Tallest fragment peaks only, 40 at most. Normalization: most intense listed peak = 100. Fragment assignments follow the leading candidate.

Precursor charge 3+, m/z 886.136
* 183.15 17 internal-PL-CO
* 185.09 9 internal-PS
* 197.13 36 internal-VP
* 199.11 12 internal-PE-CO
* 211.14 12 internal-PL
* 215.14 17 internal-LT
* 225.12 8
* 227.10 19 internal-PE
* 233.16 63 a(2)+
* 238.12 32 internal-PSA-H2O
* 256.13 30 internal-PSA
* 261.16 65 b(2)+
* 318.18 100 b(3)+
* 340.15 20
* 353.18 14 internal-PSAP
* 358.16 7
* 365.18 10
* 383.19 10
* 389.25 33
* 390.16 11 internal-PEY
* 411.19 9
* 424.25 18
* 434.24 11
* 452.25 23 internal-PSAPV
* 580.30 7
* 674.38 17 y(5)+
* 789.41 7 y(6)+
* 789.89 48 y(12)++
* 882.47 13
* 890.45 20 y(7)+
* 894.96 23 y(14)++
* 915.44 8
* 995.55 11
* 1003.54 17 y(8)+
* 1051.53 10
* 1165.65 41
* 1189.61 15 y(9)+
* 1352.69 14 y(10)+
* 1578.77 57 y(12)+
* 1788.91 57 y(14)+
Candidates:
1. LFGVPSAPVPLPEYWLTDEEKLR (confidence 90%)
Calculated mass: 2655.3948 Da | Matched intensity: 77% | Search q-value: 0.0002 | From protein: Putative Hydrolase, beta-lactamase-like (NITMOv2_3709, A0A0K2GGN3) | Protein positions: 98-120 | Residues whose order the peaks leave open: L1-F2, V4-V9, P10-L11, P12-E13, E19-R23

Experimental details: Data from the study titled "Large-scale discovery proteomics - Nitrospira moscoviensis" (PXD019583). The sample analysed here came from Nitrospira moscoviensis. Peptides were generated by digestion with trypsin. The mass spectrometer used for acquisition was Q Exactive.